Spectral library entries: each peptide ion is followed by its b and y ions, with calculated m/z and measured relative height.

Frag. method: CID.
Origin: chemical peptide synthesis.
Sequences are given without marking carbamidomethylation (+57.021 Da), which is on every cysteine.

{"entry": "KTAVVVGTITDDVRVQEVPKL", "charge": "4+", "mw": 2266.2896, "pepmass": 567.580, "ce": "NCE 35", "mz_values": [179.128,230.150,250.166,260.197,293.184,299.700,301.187,328.211,356.557,357.213,357.250,378.734,394.900,400.255,406.747,433.242,435.276,456.318,466.924,484.798,485.800,485.944,499.324,504.619,518.966,534.332,538.302,543.314,557.309,561.653,585.361,590.332,591.846,598.392,600.827,623.354,649.359,650.361,655.414,656.377,670.041,680.056,699.883,712.739,713.419,713.739,728.412,756.425,756.461,777.946,806.949,812.488,835.460,869.545,884.994,906.497,934.528,956.031,968.589,970.593,984.062,1004.557,1019.581,1067.657,1068.605,1085.620,1182.684,1200.647], "intensity_values": [1,1,1,1,1,3,1,2,1,4,4,3,1,4,1,1,12,2,14,3,9,9,12,6,3,34,3,5,7,1,6,4,21,11,4,1,32,11,3,2,2,1,100,8,8,4,4,15,15,2,3,1,7,2,1,1,1,1,1,1,1,1,1,1,1,1,1,1], "ion": ["y(3)(2+)","b(2)","b(5)(2+)","y(2)","y(5)(2+)","b(6)(2+)","b(3)","b(7)(2+)","y(9)(3+)","y(6)(2+)","y(3)","b(8)(2+)","y(10)(3+)","b(4)","y(7)(2+)","y(11)(3+)","b(9)(2+)","y(4)","y(12)(3+)","y(8)(2+)","b(10)(2+)","b(14)(3+)","b(5)","y(13)(3+)","b(15)(3+)","y(9)(2+)","y(14)(3+)","b(11)(2+)","y(15)(3+)","b(16)(3+)","y(5)","y(16)(3+)","y(10)(2+)","b(6)","b(12)(2+)","y(17)(3+)","y(11)(2+)","b(13)(2+)","b(7)","y(18)(3+)","b(19)(3+)","y(19)(3+)","y(12)(2+)","b(20)(3+)","y(6)","y(20)(3+)","b(14)(2+)","y(13)(2+)","b(8)","b(15)(2+)","y(14)(2+)","y(7)","y(15)(2+)","b(9)","y(16)(2+)","b(17)(2+)","y(17)(2+)","b(18)(2+)","y(8)","b(10)","y(18)(2+)","b(19)(2+)","y(19)(2+)","y(9)","b(20)(2+)","b(11)","y(10)","b(12)"]}

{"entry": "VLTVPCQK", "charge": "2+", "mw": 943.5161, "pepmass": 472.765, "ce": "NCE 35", "mz_values": [147.113,213.160,266.631,275.171,314.207,366.689,413.276,423.231,435.202,510.329,532.255,631.323,670.359,732.371,798.418,845.455], "intensity_values": [1,27,1,1,11,4,16,3,1,1,61,13,1,100,2,1], "ion": ["y(1)","b(2)","y(4)(2+)","y(2)","b(3)","y(6)(2+)","b(4)","y(7)(2+)","y(3)","b(5)","y(4)","y(5)","b(6)","y(6)","b(7)","y(7)"]}

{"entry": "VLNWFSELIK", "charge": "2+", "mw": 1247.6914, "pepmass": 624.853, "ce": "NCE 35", "mz_values": [213.160,260.197,327.203,373.281,502.324,513.282,518.777,575.319,589.356,660.350,736.424,747.382,876.425,922.503,989.509,1036.546,1102.593,1149.630], "intensity_values": [13,3,15,5,10,17,31,12,31,10,65,3,3,35,6,100,23,2], "ion": ["b(2)","y(2)","b(3)","y(3)","y(4)","b(4)","y(8)(2+)","y(9)(2+)","y(5)","b(5)","y(6)","b(6)","b(7)","y(7)","b(8)","y(8)","b(9)","y(9)"]}

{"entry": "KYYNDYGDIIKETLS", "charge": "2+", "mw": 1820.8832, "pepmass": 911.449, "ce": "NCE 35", "mz_values": [292.166,320.182,402.247,449.224,455.229,488.271,510.209,566.751,569.272,577.319,623.293,627.317,684.299,684.338,687.340,690.403,751.862,802.386,803.487,847.362,847.401,858.928,904.384,918.514,975.536,1019.411,1132.495,1138.599,1245.579,1253.626,1367.669,1373.674,1502.716,1530.732,1603.764,1693.796], "intensity_values": [1,1,1,1,3,1,1,1,2,14,1,1,21,21,2,6,23,32,11,11,11,100,1,1,5,23,25,17,61,2,3,10,2,5,1,4], "ion": ["b(2)","y(3)","y(7)(2+)","y(4)","b(3)","y(9)(2+)","b(8)(2+)","b(9)(2+)","b(4)","y(5)","b(10)(2+)","y(11)(2+)","b(5)","y(12)(2+)","b(11)(2+)","y(6)","b(12)(2+)","b(13)(2+)","y(7)","b(6)","y(14)(2+)","b(14)(2+)","b(7)","y(8)","y(9)","b(8)","b(9)","y(10)","b(10)","y(11)","y(12)","b(11)","b(12)","y(13)","b(13)","y(14)"]}

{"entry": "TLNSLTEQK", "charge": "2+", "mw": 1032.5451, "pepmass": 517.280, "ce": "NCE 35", "mz_values": [147.113,215.139,253.134,275.171,329.182,353.193,404.214,410.214,416.214,466.756,505.262,529.298,618.346,630.346,705.378,759.388,819.421,887.447,932.505], "intensity_values": [1,21,1,3,4,1,5,8,4,3,23,3,10,2,19,2,100,3,1], "ion": ["y(1)","b(2)","y(4)(2+)","y(2)","b(3)","y(6)(2+)","y(3)","y(7)(2+)","b(4)","y(8)(2+)","y(4)","b(5)","y(5)","b(6)","y(6)","b(7)","y(7)","b(8)","y(8)"]}

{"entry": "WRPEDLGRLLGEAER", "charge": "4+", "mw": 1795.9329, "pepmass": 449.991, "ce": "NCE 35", "mz_values": [152.584,172.097,175.119,188.103,220.624,252.624,281.135,285.145,304.162,315.182,337.510,337.677,342.659,343.188,375.199,375.205,394.219,427.711,453.241,472.270,498.600,504.241,505.762,537.625,541.614,557.322,561.263,562.304,569.283,614.836,618.846,647.357,674.347,679.357,684.310,711.878,727.884,747.397,787.431,797.394,811.918,854.416], "intensity_values": [1,1,9,8,1,3,7,10,18,1,4,4,22,30,62,62,2,7,1,4,6,9,6,1,1,100,37,37,13,45,36,25,2,22,34,26,3,3,3,1,1,1], "ion": ["y(2)(2+)","b(2)(2+)","y(1)","y(3)(2+)","b(3)(2+)","y(4)(2+)","y(5)(2+)","b(4)(2+)","y(2)","y(8)(3+)","b(8)(3+)","y(6)(2+)","b(5)(2+)","b(2)","y(3)","b(9)(3+)","y(7)(2+)","b(7)(2+)","y(12)(3+)","y(8)(2+)","b(13)(3+)","y(4)","b(8)(2+)","y(14)(3+)","b(14)(3+)","y(10)(2+)","y(5)","b(9)(2+)","b(4)","y(11)(2+)","b(10)(2+)","b(11)(2+)","y(6)","y(12)(2+)","b(5)","b(12)(2+)","y(13)(2+)","b(13)(2+)","y(7)","b(6)","b(14)(2+)","b(7)"]}

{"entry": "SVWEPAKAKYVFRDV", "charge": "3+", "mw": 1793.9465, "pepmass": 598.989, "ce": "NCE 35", "mz_values": [187.108,195.111,233.113,318.179,373.187,389.214,399.711,435.229,463.758,499.277,502.230,536.283,563.324,599.282,630.343,635.351,647.369,670.320,703.877,711.891,781.928,798.414,804.930,839.441,854.464,869.452,926.509,997.547,1125.641,1160.610,1196.679,1293.731], "intensity_values": [4,1,1,1,5,1,3,1,1,4,6,15,5,1,2,11,71,1,3,30,1,17,100,1,1,2,1,6,1,1,1,1], "ion": ["b(2)","y(3)(2+)","y(2)","y(5)(2+)","b(3)","y(3)","y(6)(2+)","b(8)(2+)","y(7)(2+)","y(8)(2+)","b(4)","y(4)","y(9)(2+)","b(5)","b(11)(2+)","y(5)","y(11)(2+)","b(6)","b(12)(2+)","y(12)(2+)","b(13)(2+)","y(6)","y(13)(2+)","b(14)(2+)","y(14)(2+)","b(8)","y(7)","y(8)","y(9)","b(10)","y(10)","y(11)"]}